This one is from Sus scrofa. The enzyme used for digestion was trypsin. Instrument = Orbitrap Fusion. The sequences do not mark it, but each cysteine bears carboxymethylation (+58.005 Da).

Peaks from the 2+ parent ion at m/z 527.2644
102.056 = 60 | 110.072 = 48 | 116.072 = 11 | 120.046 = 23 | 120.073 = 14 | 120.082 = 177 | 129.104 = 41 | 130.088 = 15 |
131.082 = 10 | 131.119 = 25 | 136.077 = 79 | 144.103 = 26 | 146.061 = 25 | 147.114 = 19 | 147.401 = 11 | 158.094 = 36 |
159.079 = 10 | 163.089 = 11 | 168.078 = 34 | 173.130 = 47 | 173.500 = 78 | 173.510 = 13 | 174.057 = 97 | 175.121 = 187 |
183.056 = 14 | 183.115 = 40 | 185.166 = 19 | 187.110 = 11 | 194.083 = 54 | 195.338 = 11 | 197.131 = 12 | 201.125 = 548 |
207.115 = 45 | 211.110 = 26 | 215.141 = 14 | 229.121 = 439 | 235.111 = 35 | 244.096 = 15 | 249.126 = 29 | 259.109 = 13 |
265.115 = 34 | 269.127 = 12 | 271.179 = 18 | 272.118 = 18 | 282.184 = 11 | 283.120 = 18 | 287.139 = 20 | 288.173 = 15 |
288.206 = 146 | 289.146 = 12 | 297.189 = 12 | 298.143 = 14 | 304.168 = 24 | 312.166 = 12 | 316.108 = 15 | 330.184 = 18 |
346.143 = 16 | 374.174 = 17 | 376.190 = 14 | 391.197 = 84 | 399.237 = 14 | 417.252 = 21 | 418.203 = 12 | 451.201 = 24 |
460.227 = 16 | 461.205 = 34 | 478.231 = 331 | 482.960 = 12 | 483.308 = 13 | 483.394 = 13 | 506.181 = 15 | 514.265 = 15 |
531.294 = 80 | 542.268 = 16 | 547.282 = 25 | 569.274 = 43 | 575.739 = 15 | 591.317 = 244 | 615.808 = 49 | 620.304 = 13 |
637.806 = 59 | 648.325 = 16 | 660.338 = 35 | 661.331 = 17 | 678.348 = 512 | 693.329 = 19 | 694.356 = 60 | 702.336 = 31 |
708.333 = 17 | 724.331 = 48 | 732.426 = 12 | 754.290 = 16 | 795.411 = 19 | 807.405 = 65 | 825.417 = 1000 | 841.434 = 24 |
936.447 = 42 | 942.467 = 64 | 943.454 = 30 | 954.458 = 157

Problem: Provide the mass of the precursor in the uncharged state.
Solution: Mass (neutral) 1052.514 Da, computed as (m/z − 1.00728) × 2.

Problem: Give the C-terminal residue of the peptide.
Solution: That is arginine (R).

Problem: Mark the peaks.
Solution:
825.417  y7
201.125  a2
678.348  y6
229.121  b2
478.231  y4
591.317  y5
175.121  y1
120.082  F immonium
954.458  y8
391.197  y3
807.405  y7-H2O
102.056  E immonium
207.115  FS-CO internal
936.447  y8-H2O
158.094  y1-NH3
660.338  y6-H2O
235.111  FS internal
461.205  y4-NH3
211.110  b2-H2O
304.168  y2
287.139  y2-NH3
374.174  y3-NH3
376.190  b3

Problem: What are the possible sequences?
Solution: VEFSLSSER (0.99)

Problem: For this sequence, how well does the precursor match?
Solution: The calculated m/z is 527.2642, so the error is +0.4 ppm.